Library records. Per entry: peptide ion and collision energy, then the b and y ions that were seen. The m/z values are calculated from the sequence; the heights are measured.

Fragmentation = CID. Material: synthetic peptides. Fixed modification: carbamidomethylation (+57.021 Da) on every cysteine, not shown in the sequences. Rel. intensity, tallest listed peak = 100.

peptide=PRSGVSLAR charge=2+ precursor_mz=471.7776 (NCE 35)
689.394; 100.0 (y7)
768.436; 62.0 (b8)
175.119; 47.0 (y1)
254.161; 34.0 (b2)
697.399; 28.0 (b7)
602.362; 24.0 (y6)
423.251; 22.0 (y8^2+)
446.272; 19.0 (y4)
584.315; 12.0 (b6)
497.283; 11.0 (b5)
341.193; 6.0 (b3)
545.341; 6.0 (y5)
359.240; 5.0 (y3)
398.215; 5.0 (b4)
246.156; 4.0 (y2)
349.203; 4.0 (b7^2+)
384.722; 4.0 (b8^2+)
199.611; 1.0 (b4^2+)
273.174; 1.0 (y5^2+)
292.661; 1.0 (b6^2+)

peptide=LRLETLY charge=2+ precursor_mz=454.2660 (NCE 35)
726.451; 100.0 (b6)
182.081; 49.0 (y1)
613.367; 9.0 (b5)
363.729; 8.0 (b6^2+)
512.319; 7.0 (b4)
295.165; 5.0 (y2)
270.192; 3.0 (b2)
396.213; 3.0 (y3)
638.340; 3.0 (y5)

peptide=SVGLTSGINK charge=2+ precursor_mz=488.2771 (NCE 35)
789.446; 100.0 (y8)
619.341; 43.0 (y6)
187.108; 20.0 (b2)
357.213; 15.0 (b4)
518.293; 15.0 (y5)
244.129; 10.0 (b3)
431.261; 7.0 (y4)
395.227; 6.0 (y8^2+)
458.261; 6.0 (b5)
732.425; 6.0 (y7)
261.156; 5.0 (y2)
715.398; 4.0 (b8)
444.761; 2.0 (y9^2+)
545.293; 2.0 (b6)
602.314; 2.0 (b7)
829.441; 2.0 (b9)
374.240; 1.0 (y3)

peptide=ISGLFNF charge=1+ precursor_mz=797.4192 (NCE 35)
632.340; 100.0 (b6)
518.297; 44.0 (b5)
427.198; 33.0 (y3)
597.303; 24.0 (y5)
258.145; 6.0 (b3)
371.229; 6.0 (b4)
540.282; 6.0 (y4)
684.335; 6.0 (y6)
280.129; 5.0 (y2)

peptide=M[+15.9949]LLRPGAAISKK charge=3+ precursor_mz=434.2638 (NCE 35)
413.734; 100.0 (b8^2+)
520.832; 33.0 (y10^2+)
577.839; 9.0 (b11^2+)
464.290; 8.0 (y9^2+)
546.361; 6.0 (y5)
261.127; 3.0 (b2)
147.113; 2.0 (y1)
265.660; 2.0 (b4^2+)
362.240; 2.0 (y3)
374.211; 2.0 (b3)
378.215; 2.0 (b7^2+)
386.240; 2.0 (y8^2+)
475.324; 2.0 (y4)
530.312; 2.0 (b4)
273.684; 1.0 (y5^2+)
771.472; 1.0 (y8)

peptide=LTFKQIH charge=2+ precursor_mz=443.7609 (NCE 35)
672.383; 100.0 (y5)
387.219; 96.5 (y6^2+)
336.695; 86.2 (y5^2+)
731.445; 62.1 (b6)
156.077; 48.3 (y1)
525.314; 34.5 (y4)
215.139; 24.1 (b2)
397.219; 13.8 (y3)
773.430; 13.8 (y6)
618.361; 10.3 (b5)
269.161; 6.9 (y2)
490.302; 3.4 (b4)